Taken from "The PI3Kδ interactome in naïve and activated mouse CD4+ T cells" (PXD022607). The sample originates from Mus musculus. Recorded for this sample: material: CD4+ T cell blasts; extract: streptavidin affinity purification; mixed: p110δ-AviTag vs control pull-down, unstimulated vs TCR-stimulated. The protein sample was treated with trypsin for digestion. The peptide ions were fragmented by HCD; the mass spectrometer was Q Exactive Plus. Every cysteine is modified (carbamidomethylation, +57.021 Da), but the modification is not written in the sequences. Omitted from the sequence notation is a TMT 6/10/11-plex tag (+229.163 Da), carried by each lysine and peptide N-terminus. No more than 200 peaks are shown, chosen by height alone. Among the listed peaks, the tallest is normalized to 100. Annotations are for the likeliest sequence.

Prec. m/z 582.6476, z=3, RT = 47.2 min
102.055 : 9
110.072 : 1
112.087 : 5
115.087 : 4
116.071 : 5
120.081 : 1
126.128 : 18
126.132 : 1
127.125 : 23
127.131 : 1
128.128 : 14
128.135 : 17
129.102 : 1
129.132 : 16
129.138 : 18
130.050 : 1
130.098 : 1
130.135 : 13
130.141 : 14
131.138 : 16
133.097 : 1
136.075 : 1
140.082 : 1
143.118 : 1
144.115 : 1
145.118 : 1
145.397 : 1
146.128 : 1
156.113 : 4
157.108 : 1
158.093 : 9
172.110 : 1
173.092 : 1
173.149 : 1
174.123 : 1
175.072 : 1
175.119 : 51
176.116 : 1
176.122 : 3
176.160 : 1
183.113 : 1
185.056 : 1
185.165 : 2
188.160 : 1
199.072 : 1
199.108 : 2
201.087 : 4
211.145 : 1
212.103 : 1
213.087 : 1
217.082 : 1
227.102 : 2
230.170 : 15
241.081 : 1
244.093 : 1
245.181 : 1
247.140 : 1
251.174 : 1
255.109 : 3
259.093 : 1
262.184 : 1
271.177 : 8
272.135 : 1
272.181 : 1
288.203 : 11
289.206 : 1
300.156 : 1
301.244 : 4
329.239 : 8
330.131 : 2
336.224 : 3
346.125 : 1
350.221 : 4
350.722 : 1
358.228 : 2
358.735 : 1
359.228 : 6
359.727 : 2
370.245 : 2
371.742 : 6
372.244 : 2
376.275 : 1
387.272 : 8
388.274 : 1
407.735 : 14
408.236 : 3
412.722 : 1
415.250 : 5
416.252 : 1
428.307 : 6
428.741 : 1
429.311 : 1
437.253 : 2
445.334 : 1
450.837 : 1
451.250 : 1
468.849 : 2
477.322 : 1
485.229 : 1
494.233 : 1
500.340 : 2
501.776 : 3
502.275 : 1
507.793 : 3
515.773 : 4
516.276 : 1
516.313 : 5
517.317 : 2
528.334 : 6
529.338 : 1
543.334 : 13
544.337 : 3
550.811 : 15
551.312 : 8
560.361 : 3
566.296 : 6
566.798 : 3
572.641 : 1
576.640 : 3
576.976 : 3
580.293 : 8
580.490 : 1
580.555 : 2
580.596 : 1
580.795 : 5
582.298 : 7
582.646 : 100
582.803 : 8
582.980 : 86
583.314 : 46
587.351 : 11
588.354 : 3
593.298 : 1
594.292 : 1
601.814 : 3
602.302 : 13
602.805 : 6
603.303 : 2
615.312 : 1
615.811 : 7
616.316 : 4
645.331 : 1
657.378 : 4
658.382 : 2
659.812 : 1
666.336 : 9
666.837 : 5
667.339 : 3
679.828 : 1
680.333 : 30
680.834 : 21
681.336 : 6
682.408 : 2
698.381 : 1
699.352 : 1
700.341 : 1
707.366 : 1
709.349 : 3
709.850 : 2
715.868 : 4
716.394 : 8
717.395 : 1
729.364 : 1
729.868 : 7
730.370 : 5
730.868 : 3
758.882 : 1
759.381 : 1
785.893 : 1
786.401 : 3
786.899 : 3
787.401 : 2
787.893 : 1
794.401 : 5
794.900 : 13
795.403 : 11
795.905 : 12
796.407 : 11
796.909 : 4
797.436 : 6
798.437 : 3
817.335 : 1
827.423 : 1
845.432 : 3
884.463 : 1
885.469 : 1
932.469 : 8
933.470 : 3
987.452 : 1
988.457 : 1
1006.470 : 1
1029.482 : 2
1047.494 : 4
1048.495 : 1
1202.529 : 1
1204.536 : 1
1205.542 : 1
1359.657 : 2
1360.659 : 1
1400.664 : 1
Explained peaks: 175.119: y1 +R, 288.203: y2 +I, 387.272: y3 +V, 516.313: y4 +E, 587.351: y5 +A, 716.394: y6 +E, 845.432: y7 +E, 932.469: y8 +S, 1047.494: y9 +D, 602.302: y10^2 +R, 659.812: y11^2 +D, 709.349: y12^2 +V, 329.239: b1 +V, 428.307: b2 +V, 543.334: b3 +D, 350.221: b4^2 +R, 407.735: b5^2 +D, 451.250: b6^2 +S, 515.773: b7^2 +E, 580.293: b8^2 +E, 615.811: b9^2 +A, 1359.657: b10 +E, 680.333: b10^2, 729.868: b11^2 +V, 157.108: y1-H2O, 158.093: y1-NH3, 271.177: y2-NH3, 370.245: y3-NH3, 698.381: y6-H2O, 827.423: y7-H2O, 1029.482: y9-H2O, 593.298: y10-H2O^2, 1400.664: y12-NH3, 700.341: y12-H2O^2, 682.408: b4-NH3, 797.436: b5-NH3, 884.463: b6-NH3, 301.244: a1, 576.640: precursor-H2O^3, 582.646: precursor^3, 173.092: internal-EA-CO, 199.072: internal-SE-H2O, 201.087: internal-EA, 217.082: internal-SE, 241.081: internal-EE-H2O, 259.093: internal-EE, 272.135: internal-DR, 300.156: internal-AEV, 330.131: internal-EEA, 346.125: internal-SEE, 102.055: imm E, 112.087: imm R-NH3, 230.170: cleaved tag, 126.128: reporter ion, 126.132: reporter ion, 127.125: reporter ion, 127.131: reporter ion, 128.128: reporter ion, 128.135: reporter ion, 129.132: reporter ion, 129.138: reporter ion, 130.135: reporter ion, 130.141: reporter ion, 131.138: reporter ion, 176.122: y1 isotope, 272.181: y2-NH3 isotope, 289.206: y2 isotope, 350.722: b4^2 isotope, 388.274: y3 isotope, 408.236: b5^2 isotope, 429.311: b2 isotope, 516.276: b7^2 isotope, 517.317: y4 isotope, 544.337: b3 isotope, 576.976: precursor-H2O^3 isotope, 582.980: precursor^3 isotope, 583.314: precursor^3 2nd isotope, 588.354: y5 isotope, 602.805: y10^2 isotope, 603.303: y10^2 2nd isotope, 616.316: b9^2 isotope, 680.834: b10^2 isotope, 681.336: b10^2 2nd isotope, 709.850: y12^2 isotope, 717.395: y6 isotope, 730.370: b11^2 isotope, 730.868: b11^2 2nd isotope, 798.437: b5-NH3 isotope, 885.469: b6-NH3 isotope, 933.470: y8 isotope, 1048.495: y9 isotope, 1360.659: b10 isotope
Possible peptides:
- VVDRDSEEAEVIR, 90%
PTMs: only the fixed ones
Molecular formula: C70[13C]4H125N20[15N]O27
Calculated mass: 1744.9158 Da
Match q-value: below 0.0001
From protein: Poly [ADP-ribose] polymerase 1 (Parp1, P11103)
Residues: 802-814
Protein's organism: Mus musculus
Order not shown by the fragments: none